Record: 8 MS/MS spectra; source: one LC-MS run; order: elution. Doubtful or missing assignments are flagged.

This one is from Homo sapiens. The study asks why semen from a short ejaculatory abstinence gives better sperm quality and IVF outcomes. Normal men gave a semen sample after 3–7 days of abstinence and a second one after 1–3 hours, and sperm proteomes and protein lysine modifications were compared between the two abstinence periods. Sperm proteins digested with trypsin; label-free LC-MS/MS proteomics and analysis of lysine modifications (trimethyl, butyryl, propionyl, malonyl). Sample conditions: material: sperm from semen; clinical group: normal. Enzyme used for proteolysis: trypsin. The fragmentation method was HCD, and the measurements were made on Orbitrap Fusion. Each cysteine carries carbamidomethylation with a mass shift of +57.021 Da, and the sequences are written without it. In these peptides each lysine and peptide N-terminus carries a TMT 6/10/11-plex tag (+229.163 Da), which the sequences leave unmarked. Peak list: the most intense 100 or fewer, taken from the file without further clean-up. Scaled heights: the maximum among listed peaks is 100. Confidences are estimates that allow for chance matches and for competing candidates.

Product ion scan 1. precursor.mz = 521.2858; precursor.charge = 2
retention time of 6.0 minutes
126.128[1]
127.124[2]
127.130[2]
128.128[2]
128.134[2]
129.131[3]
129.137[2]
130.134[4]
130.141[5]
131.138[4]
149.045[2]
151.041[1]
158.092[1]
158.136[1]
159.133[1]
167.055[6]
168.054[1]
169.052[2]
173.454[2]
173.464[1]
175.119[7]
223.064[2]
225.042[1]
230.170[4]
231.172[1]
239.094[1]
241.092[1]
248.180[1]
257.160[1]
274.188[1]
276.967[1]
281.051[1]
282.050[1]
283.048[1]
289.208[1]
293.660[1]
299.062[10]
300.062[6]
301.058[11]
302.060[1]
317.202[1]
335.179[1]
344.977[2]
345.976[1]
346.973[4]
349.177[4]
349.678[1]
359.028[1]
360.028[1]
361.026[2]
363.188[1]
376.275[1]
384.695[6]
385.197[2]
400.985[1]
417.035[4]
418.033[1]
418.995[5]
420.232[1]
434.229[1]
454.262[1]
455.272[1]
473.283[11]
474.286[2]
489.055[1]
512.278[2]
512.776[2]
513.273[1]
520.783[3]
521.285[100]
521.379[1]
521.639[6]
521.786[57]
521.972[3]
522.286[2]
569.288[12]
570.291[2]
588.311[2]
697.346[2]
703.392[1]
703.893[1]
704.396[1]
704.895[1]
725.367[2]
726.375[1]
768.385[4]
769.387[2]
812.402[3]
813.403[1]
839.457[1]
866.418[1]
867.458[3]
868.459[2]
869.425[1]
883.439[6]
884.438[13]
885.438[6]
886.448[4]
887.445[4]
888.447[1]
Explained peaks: y1 +R 175.119, y2 +V 274.188, y4 +QA 473.283, y5 +D 588.311, y6 +H 725.367, y6 2+ 363.188, b1 +S 317.202, b2 +H 454.262, b3 +D 569.288, b4 +Q 697.346, b4 2+ 349.177, b5 +A 768.385, b5 2+ 384.695, b6 +V 867.458, b6 2+ 434.229, y1-NH3 158.092, y2-NH3 257.160, y4-H2O 455.272, a1 289.208, a6 839.457, precursor-H2O 2+ 512.278, precursor-NH3 2+ 512.776, precursor 2+ 521.285, intact tag 230.170, tag reporter 126.128, tag reporter 127.124, tag reporter 127.130, tag reporter 128.128, tag reporter 128.134, tag reporter 129.131, tag reporter 129.137, tag reporter 130.134, tag reporter 130.141, tag reporter 131.138, intact tag iso1 231.172, b4 2+ iso1 349.678, b5 2+ iso1 385.197, y4 iso1 474.286, precursor-NH3 2+ iso1 513.273, precursor 2+ iso1 521.786, precursor 2+ iso2 522.286, b3 iso1 570.291, y6 iso1 726.375, b5 iso1 769.387, b6 iso1 868.459
Top hit: SHDQAVR (0.99)
Mods: only the fixed ones; Elemental formula: C40[13C]4H73N14[15N]O14; Calculated monoisotopic mass: 1040.5566 Da; Matched intensity: 67%; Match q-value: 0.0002; Protein's organism: Homo sapiens; Residues whose order the peaks leave open: none

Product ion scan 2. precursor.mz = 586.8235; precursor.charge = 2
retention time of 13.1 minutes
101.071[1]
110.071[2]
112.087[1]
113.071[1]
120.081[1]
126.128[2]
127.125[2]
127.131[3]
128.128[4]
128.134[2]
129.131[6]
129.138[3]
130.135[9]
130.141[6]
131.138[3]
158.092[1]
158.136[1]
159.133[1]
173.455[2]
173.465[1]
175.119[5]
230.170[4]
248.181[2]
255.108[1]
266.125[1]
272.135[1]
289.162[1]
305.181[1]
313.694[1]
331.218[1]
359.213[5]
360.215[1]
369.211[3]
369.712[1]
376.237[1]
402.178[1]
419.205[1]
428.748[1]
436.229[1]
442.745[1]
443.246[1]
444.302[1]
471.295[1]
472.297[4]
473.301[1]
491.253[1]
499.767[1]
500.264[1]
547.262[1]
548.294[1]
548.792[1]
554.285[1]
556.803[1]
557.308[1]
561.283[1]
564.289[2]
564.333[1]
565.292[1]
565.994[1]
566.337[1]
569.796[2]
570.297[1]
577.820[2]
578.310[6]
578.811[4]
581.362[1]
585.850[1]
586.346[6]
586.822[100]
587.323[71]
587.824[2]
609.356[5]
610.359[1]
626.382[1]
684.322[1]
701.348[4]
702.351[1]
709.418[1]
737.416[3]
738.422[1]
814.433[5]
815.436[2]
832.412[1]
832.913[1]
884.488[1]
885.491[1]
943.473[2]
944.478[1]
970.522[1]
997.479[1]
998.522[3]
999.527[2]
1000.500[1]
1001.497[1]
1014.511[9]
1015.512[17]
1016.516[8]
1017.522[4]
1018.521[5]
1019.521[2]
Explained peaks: y1 +R 175.119, y2 +N 289.162, y3 +F 436.229, y4 +Q 564.289, y5 +H 701.348, y6 +I 814.433, b1 +E 359.213, b2 +I 472.297, b3 +H 609.356, b4 +Q 737.416, b4 2+ 369.211, b5 +F 884.488, b5 2+ 442.745, b6 +N 998.522, b6 2+ 499.767, y1-NH3 158.092, y2-NH3 272.135, y3-NH3 419.205, y4-NH3 547.262, y5-NH3 684.322, b6-NH3 2+ 491.253, a1 331.218, a2 444.302, a3 581.362, a4 709.418, precursor-H2O 2+ 577.820, precursor-NH3 2+ 578.310, precursor 2+ 586.822, int(HQ) 266.125, imm(Q) 101.071, imm(H) 110.071, imm(R-NH3) 112.087, imm(F) 120.081, intact tag 230.170, tag reporter 126.128, tag reporter 127.125, tag reporter 127.131, tag reporter 128.128, tag reporter 128.134, tag reporter 129.131, tag reporter 129.138, tag reporter 130.135, tag reporter 130.141, tag reporter 131.138, b1 iso1 360.215, b4 2+ iso1 369.712, b5 2+ iso1 443.246, b2 iso1 473.301, b6 2+ iso1 500.264, y4 iso1 565.292, precursor-NH3 2+ iso1 578.811, precursor 2+ iso1 587.323, precursor 2+ iso2 587.824, b3 iso1 610.359, y5 iso1 702.351, b4 iso1 738.422, y6 iso1 815.436, b5 iso1 885.491, b6 iso1 999.527
Top hit: EIHQFNR (0.99)
Mods: only the fixed ones; Elemental formula: C49[13C]4H82N15[15N]O14; Calculated monoisotopic mass: 1171.6301 Da; Matched intensity: 79%; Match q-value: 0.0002; Protein's organism: Homo sapiens; Residues whose order the peaks leave open: none

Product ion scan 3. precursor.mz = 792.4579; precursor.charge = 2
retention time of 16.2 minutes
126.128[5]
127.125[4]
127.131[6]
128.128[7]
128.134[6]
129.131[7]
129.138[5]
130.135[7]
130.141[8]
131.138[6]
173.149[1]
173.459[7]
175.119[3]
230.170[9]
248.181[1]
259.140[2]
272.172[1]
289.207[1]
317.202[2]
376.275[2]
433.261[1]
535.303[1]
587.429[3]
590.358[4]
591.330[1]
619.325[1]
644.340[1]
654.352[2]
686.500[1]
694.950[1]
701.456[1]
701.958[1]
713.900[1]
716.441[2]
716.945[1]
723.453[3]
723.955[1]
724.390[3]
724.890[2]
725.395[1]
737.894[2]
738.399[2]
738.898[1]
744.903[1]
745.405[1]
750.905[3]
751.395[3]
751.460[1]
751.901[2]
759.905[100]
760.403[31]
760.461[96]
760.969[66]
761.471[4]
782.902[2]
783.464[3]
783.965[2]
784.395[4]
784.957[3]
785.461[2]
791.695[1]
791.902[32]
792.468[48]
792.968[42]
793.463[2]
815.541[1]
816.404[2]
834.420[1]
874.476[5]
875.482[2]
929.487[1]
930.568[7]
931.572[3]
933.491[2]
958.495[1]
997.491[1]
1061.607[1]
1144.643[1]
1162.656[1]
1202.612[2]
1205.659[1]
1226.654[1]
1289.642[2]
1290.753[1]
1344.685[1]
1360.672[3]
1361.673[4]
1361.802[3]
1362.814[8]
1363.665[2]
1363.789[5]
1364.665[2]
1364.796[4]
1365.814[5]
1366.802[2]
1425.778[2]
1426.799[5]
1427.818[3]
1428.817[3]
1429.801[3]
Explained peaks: y1 +K 376.275, y3 +MM[Oxidation] 654.352, y6 +VED 997.491, b1 +K 587.429, b2 +V 686.500, b3 +E 815.541, b4 +D 930.568, b5 +M 1061.607, y3-CH4SO 590.358, y5-CH4SO 834.420, y6-CH4SO 933.491, b6-CH4SO 1144.643, precursor-CH4SO 2+ 760.461, intact tag 230.170, tag reporter 126.128, tag reporter 127.125, tag reporter 127.131, tag reporter 128.128, tag reporter 128.134, tag reporter 129.131, tag reporter 129.138, tag reporter 130.135, tag reporter 130.141, tag reporter 131.138, precursor-CH4SO 2+ iso1 760.969, precursor-CH4SO 2+ iso2 761.471, b4 iso1 931.572
Top hit: KVEDMM[Oxidation]K (0.80) / KVEDM[Oxidation]MK (0.05) / something unlisted (0.15)
Same sequence; the site is what is uncertain.
Protein's organism: Homo sapiens

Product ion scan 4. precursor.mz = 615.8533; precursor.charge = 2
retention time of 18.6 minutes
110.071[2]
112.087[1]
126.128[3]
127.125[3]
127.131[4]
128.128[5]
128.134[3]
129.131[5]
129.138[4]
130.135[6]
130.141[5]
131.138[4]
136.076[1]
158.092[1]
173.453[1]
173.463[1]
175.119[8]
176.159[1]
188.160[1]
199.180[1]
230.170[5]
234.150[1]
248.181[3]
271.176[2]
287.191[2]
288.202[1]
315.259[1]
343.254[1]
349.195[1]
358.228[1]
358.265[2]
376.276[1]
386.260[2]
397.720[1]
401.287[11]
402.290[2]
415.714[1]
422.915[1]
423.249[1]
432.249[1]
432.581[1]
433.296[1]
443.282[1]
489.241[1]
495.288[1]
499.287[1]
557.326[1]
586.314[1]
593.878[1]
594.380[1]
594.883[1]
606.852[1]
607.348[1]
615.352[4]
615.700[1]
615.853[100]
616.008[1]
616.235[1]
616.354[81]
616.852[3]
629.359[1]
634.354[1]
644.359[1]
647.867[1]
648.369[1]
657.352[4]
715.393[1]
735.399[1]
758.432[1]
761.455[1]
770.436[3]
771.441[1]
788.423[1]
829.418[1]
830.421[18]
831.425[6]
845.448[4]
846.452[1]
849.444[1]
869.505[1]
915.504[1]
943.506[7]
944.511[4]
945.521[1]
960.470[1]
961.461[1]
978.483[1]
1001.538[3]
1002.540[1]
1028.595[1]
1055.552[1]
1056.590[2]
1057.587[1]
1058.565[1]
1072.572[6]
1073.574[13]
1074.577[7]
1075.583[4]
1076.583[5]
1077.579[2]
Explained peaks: y1 +R 175.119, y2 +I 288.202, y3 +L 401.287, y8 788.423, y9 +G 845.448, b1 +G 287.191, b2 +V 386.260, b3 +G 443.282, b5 +GG 557.326, b6 +S 644.359, b7 +A 715.393, b8 +D 830.421, b9 +L 943.506, b10 +I 1056.590, y1-NH3 158.092, y2-NH3 271.176, y4-NH3 499.287, y6-NH3 657.352, a2 358.265, a9 915.504, a10 1028.595, precursor-H2O 2+ 606.852, precursor 2+ 615.853, imm(R-NH3) 112.087, intact tag 230.170, tag reporter 126.128, tag reporter 127.125, tag reporter 127.131, tag reporter 128.128, tag reporter 128.134, tag reporter 129.131, tag reporter 129.138, tag reporter 130.135, tag reporter 130.141, tag reporter 131.138, y3 iso1 402.290, precursor-H2O 2+ iso1 607.348, precursor 2+ iso1 616.354, precursor 2+ iso2 616.852, b8 iso1 831.425, y9 iso1 846.452, b9 iso1 944.511, b9 iso2 945.521, b10 iso1 1057.587
Top hit: GVGGGSADLIR (0.99)
Mods: only the fixed ones; Elemental formula: C49[13C]4H92N15[15N]O17; Calculated monoisotopic mass: 1229.6931 Da; Matched intensity: 79%; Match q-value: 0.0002; Protein's organism: Homo sapiens; Residues whose order the peaks leave open: none

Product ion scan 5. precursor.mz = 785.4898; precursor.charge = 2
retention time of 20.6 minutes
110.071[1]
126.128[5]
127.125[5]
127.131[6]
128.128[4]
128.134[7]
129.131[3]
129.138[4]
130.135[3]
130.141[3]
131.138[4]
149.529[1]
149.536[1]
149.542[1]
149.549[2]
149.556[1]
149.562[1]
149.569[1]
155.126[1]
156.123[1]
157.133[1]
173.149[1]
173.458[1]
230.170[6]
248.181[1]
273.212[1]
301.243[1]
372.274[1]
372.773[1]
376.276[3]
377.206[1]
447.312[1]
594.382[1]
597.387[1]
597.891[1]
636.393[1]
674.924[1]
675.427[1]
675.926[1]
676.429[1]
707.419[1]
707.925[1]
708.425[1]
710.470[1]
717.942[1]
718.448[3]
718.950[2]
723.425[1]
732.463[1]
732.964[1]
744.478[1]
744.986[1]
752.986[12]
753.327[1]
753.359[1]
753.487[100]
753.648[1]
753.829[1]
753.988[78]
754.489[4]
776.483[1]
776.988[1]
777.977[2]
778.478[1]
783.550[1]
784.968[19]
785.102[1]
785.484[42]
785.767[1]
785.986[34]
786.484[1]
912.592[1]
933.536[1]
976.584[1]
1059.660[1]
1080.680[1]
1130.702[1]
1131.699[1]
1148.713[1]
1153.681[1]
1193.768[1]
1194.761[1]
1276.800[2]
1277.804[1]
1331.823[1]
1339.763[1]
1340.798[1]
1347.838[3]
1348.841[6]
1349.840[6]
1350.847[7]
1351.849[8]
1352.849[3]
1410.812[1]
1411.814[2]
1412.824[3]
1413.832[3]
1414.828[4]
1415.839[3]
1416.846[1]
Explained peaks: y1 +K 376.276, y2 +A 447.312, y3 +F 594.382, y4 +E 723.425, y5 +K 1080.680, y6 +L 1193.768, y6 2+ 597.387, b1 +M[Oxidation] 377.206, b4 +LKE 976.584, b3-CH4SO 783.550, b4-CH4SO 912.592, b5-CH4SO 1059.660, b6-CH4SO 1130.702, precursor-CH4SO 2+ 753.487, precursor-H2O 2+ 776.483, precursor 2+ 785.484, intact tag 230.170, tag reporter 126.128, tag reporter 127.125, tag reporter 127.131, tag reporter 128.128, tag reporter 128.134, tag reporter 129.131, tag reporter 129.138, tag reporter 130.135, tag reporter 130.141, tag reporter 131.138, y6 2+ iso1 597.891, precursor-CH4SO 2+ iso1 753.988, precursor-CH4SO 2+ iso2 754.489, precursor-H2O 2+ iso1 776.988, precursor 2+ iso1 785.986, precursor 2+ iso2 786.484, b6-CH4SO iso1 1131.699, y6 iso1 1194.761
Top hit: M[Oxidation]LKEFAK (0.90)
Mods: oxidation on M1; Elemental formula: C64[13C]12H127N12[15N]3O17S; Calculated monoisotopic mass: 1568.9569 Da; Matched intensity: 73%; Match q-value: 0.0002; Residues whose order the peaks leave open: none

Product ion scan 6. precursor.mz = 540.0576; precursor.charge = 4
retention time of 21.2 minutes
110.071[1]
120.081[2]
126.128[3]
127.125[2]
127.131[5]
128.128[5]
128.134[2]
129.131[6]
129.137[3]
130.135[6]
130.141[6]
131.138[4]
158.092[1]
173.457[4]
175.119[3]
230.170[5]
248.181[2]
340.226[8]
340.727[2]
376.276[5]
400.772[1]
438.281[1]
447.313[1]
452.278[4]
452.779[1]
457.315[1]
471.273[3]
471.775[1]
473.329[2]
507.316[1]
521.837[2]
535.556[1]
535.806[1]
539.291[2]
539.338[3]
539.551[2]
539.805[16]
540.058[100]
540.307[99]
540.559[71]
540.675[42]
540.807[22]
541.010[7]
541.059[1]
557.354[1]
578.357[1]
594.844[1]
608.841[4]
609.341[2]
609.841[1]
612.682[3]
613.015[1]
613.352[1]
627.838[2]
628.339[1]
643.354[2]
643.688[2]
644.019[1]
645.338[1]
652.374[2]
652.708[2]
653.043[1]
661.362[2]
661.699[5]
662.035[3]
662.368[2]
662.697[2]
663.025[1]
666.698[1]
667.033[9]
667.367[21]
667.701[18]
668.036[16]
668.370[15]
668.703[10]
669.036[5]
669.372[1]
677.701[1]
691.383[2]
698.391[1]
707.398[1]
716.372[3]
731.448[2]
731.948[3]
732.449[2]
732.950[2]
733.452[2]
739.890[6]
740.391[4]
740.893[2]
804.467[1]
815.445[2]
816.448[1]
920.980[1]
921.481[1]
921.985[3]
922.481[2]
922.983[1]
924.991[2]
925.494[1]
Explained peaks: y1 +R 175.119, y3 2+ +KF 340.226, y5 2+ +FD 471.273, y8 2+ +PSE 627.838, b4 2+ 452.278, b7 2+ +PSE 608.841, b9 2+ +FD 739.890, b10 3+ +K 612.682, b11 3+ +F 661.699, y1-NH3 158.092, precursor-H2O 4+ 535.556, precursor 4+ 540.058, imm(F) 120.081, intact tag 230.170, tag reporter 126.128, tag reporter 127.125, tag reporter 127.131, tag reporter 128.128, tag reporter 128.134, tag reporter 129.131, tag reporter 129.137, tag reporter 130.135, tag reporter 130.141, tag reporter 131.138, y3 2+ iso1 340.727, b4 2+ iso1 452.779, y5 2+ iso1 471.775, precursor-H2O 4+ iso1 535.806, precursor 4+ iso1 540.307, precursor 4+ iso2 540.559, precursor 4+ iso3 540.807, b7 2+ iso1 609.341, b7 2+ iso2 609.841, b10 3+ iso1 613.015, b10 3+ iso2 613.352, y8 2+ iso1 628.339, b11 3+ iso1 662.035, b11 3+ iso2 662.368, b11 3+ iso3 662.697, b9 2+ iso1 740.391, b9 2+ iso2 740.893
Top hit: GVCKPSEFDKFR (0.99)
Mods: only the fixed ones; Elemental formula: C89[13C]12H160N21[15N]3O25S; Calculated monoisotopic mass: 2156.2021 Da; Matched intensity: 63%; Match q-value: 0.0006; Protein's organism: Homo sapiens; Residues whose order the peaks leave open: G1-K4, P5-E7, F8-D9
Further peaks fit a co-eluting peptide: TGAEGAVLDEAK (3+), giving y1 376.276, y2 447.313, b5 645.338, y4 691.383, y5 804.467, b7 815.445

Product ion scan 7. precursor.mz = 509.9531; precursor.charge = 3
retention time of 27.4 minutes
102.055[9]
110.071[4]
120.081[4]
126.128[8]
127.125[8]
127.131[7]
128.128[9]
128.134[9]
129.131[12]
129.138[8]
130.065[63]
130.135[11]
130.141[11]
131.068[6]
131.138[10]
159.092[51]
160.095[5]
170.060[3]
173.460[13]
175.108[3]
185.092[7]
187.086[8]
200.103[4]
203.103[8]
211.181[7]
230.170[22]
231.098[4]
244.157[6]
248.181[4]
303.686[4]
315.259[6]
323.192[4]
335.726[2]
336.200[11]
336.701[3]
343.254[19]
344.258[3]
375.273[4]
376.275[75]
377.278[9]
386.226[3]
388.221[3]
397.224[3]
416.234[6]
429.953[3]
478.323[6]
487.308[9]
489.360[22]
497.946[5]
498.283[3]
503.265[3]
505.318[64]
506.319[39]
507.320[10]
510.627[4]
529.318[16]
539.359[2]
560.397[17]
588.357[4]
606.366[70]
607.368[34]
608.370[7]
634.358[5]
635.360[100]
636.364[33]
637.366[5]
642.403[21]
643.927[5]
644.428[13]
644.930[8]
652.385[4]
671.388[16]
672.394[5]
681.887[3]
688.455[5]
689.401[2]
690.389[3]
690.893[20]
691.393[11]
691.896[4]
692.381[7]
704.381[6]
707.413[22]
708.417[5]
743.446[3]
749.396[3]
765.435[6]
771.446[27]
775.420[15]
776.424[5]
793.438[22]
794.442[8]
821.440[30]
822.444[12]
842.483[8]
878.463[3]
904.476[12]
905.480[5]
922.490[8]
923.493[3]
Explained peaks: y1 +K 376.275, y2 +E 505.318, y3 +T 606.366, y3 2+ 303.686, y4 +T 707.413, b1 +L 343.254, b3 +YE 635.360, b4 +W 821.440, b5 +T 922.490, y2-H2O 487.308, y2-H2O 2+ 244.157, y3-H2O 588.357, y4-H2O 689.401, y4-NH3 690.389, b5-H2O 904.476, a1 315.259, a2 478.323, int(TT-CO) 175.108, int(TT-H2O) 185.092, int(TT) 203.103, int(TE) 231.098, imm(E) 102.055, imm(W) 159.092, intact tag 230.170, tag reporter 126.128, tag reporter 127.125, tag reporter 127.131, tag reporter 128.128, tag reporter 128.134, tag reporter 129.131, tag reporter 129.138, tag reporter 130.135, tag reporter 130.141, tag reporter 131.138, imm(W) iso1 160.095, b1 iso1 344.258, y1 iso1 377.278, y2 iso1 506.319, y2 iso2 507.320, y3 iso1 607.368, y3 iso2 608.370, b3 iso1 636.364, b3 iso2 637.366, y4 iso1 708.417, b4 iso1 822.444, b5-H2O iso1 905.480, b5 iso1 923.493
Top hit: LYEWTTEK (0.99)
Mods: only the fixed ones; Elemental formula: C66[13C]8H112N12[15N]2O20; Calculated monoisotopic mass: 1526.8386 Da; Matched intensity: 64%; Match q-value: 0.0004; Protein's organism: Homo sapiens; Residues whose order the peaks leave open: Y2-E3

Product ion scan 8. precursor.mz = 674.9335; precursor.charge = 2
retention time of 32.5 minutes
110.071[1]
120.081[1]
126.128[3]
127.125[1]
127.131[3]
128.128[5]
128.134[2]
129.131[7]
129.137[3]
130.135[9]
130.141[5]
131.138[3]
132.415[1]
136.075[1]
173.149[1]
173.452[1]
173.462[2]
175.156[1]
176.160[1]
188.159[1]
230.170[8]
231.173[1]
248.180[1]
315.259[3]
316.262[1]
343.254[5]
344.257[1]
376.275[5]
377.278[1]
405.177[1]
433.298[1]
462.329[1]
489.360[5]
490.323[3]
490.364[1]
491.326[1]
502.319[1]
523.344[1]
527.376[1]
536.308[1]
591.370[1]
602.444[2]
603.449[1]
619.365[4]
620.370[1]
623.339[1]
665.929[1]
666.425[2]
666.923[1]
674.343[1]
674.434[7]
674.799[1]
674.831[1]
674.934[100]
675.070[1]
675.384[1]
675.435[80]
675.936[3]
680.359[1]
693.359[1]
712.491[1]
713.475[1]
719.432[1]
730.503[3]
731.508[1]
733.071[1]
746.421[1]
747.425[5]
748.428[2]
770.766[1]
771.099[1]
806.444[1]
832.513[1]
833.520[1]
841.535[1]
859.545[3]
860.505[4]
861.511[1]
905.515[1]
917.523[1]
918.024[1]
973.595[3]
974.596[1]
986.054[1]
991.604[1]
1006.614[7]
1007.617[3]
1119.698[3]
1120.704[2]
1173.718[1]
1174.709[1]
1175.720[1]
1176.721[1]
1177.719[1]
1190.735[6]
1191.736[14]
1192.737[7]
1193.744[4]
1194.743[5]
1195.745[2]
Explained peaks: y1 +K 376.275, y2 +L 489.360, y3 +I 602.444, y4 +Q 730.503, y5 +E 859.545, y6 +F 1006.614, b1 +L 343.254, b2 +F 490.323, b3 +E 619.365, b4 +Q 747.425, b5 +I 860.505, b6 +L 973.595, y4-H2O 712.491, y4-NH3 713.475, y5-H2O 841.535, a1 315.259, a2 462.329, a3 591.370, a4 719.432, a5 832.513, precursor-H2O 2+ 665.929, precursor-NH3 2+ 666.425, precursor 2+ 674.934, int(FEQ) 405.177, imm(F) 120.081, intact tag 230.170, tag reporter 126.128, tag reporter 127.125, tag reporter 127.131, tag reporter 128.128, tag reporter 128.134, tag reporter 129.131, tag reporter 129.137, tag reporter 130.135, tag reporter 130.141, tag reporter 131.138, intact tag iso1 231.173, a1 iso1 316.262, b1 iso1 344.257, y1 iso1 377.278, y2 iso1 490.364, b2 iso1 491.326, y3 iso1 603.449, b3 iso1 620.370, precursor-NH3 2+ iso1 666.923, precursor 2+ iso1 675.435, precursor 2+ iso2 675.936, y4 iso1 731.508, b4 iso1 748.428, a5 iso1 833.520, b5 iso1 861.511, b6 iso1 974.596, y6 iso1 1007.617
Top hit: LFEQILK (0.99)
Mods: only the fixed ones; Elemental formula: C59[13C]8H111N11[15N]2O15; Calculated monoisotopic mass: 1347.8532 Da; Matched intensity: 81%; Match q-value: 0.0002; Residues whose order the peaks leave open: none